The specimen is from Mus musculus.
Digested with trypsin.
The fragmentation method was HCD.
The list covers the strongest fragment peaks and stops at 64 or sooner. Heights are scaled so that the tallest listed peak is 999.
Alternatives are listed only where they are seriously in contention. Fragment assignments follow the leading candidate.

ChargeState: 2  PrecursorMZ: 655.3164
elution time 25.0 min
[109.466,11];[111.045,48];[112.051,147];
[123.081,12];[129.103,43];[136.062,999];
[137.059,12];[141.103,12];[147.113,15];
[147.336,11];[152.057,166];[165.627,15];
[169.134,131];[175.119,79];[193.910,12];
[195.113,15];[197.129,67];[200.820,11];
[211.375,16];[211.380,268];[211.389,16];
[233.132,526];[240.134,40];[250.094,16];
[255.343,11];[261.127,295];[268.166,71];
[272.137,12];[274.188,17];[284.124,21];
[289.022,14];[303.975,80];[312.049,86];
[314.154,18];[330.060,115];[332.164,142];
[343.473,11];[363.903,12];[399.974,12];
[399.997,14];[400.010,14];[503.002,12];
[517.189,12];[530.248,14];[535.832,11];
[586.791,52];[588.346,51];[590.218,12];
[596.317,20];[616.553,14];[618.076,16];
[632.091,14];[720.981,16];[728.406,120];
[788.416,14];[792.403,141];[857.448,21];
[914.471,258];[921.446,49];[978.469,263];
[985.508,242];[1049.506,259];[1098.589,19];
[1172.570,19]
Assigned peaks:
ion	m/z
y1 +R	175.119
y2 +V	274.188
y5 +SQV	588.346
y7 +GM(ox)	792.403
y8 +E	921.446
y9 +G	978.469
y10 +A	1049.506
b2 +M(ox)L	261.127
b3 +A	332.164
y7-CH4SO	728.406
y8-CH4SO	857.448
y9-CH4SO	914.471
y10-CH4SO	985.508
y11-CH4SO	1098.589
b2-CH4SO	197.129
b3-CH4SO	268.166
b3-H2O	314.154
a2	233.132
Putative IDs:
* M(ox)LAGEGM(ox)SQVVR 99%
Modifications: oxidation on M1 and oxidation on M7
Theoretical neutral mass: 1308.6166 Da
Explained intensity: 50%
Cleavages seen: 7 of 11
Taxon: Mus musculus
Neutral mass: 1308.618 Da
Order not shown by the fragments: M1-L2, G6-M7, S8-V10